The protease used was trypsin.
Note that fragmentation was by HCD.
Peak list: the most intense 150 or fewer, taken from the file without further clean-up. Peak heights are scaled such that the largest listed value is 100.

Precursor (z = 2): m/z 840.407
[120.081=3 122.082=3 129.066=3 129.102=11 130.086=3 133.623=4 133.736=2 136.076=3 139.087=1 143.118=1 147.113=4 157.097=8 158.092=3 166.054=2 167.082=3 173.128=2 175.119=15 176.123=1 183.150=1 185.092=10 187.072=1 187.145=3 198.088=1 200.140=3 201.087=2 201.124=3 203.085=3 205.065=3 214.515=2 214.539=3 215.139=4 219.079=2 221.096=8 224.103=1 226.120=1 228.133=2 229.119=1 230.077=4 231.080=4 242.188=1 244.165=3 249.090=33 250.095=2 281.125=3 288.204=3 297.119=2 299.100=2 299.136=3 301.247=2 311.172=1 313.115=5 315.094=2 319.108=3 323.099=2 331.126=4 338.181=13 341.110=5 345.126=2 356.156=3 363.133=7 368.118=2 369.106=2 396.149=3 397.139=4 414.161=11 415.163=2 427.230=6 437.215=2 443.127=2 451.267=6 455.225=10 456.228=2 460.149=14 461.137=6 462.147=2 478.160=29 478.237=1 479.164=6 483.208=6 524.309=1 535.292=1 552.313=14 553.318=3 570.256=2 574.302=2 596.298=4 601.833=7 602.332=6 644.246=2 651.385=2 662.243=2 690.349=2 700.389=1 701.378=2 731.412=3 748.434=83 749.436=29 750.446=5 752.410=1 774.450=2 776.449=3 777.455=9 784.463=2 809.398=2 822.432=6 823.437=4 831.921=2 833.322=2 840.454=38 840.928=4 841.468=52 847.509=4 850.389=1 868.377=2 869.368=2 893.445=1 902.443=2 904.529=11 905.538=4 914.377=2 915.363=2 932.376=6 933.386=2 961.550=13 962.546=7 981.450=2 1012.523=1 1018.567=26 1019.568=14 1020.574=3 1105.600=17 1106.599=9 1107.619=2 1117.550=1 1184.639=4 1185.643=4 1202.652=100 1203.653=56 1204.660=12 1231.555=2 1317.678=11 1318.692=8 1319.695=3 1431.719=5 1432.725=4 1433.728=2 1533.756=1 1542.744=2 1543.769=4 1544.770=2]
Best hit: M[Oxidation]TNDPSGGGVPVTLYR
Conf.: 99%
Competing matches: none close
Chemical formula: C71H114N20O25S
Bonds covered: 14 of 15
Source protein: Uncharacterized protein (PANT1444_LOCUS1474, A0A7S0DYE2)
Position in protein: 413-428
Precursor neutral mass: 1678.799 Da
Fragment matches:
ion	m/z
y12	1202.652
y6	748.434
y12 isotope	1203.653
b2	249.090
b4	478.160
y6 isotope	749.436
y10	1018.567
y11	1105.600
y1	175.119
y10 isotope	1019.568
b4-H2O	460.149
y4	552.313
y2	338.181
y9	961.550
y12 2nd isotope	1204.660
b4-CH4SO	414.161
internal GV-CO	129.102
y8	904.529
y13	1317.678
b2-CH4SO	185.092
internal PSGGGV	455.225
y11 isotope	1106.599
a2	221.096
y13 isotope	1318.692
internal GV	157.097
b3	363.133
y9 isotope	962.546
y12++	601.833
b4-NH3	461.137
y12++ isotope	602.332
y3	451.267
b10	932.376
b4 isotope	479.164
y14	1431.719
internal TND-H2O	313.115
y6 2nd isotope	750.446
internal TND	331.126
y7	847.509
y14 isotope	1432.725
y12-H2O	1184.639
y8 isotope	905.538
b2-H2O	231.080
y12-H2O isotope	1185.643
internal ND	230.077
internal TL	215.139
internal TL-CO	187.145
imm(Y)	136.076
y13 2nd isotope	1319.695
y6-NH3	731.412
internal VT	201.124
y4 isotope	553.318
b3-CH4SO	299.136
internal PSGGG	356.156
y1-NH3	158.092
y10 2nd isotope	1020.574
b4-CH4SO isotope	415.163
y5	651.385
y14 2nd isotope	1433.728
b10 isotope	933.386
b3-H2O	345.126
b2 isotope	250.095
b10-CH4SO	868.377
internal PSGGGV isotope	456.228
b6	662.243
internal VT-CO	173.128
y4-NH3	535.292
internal GGVP	311.172
y1 isotope	176.123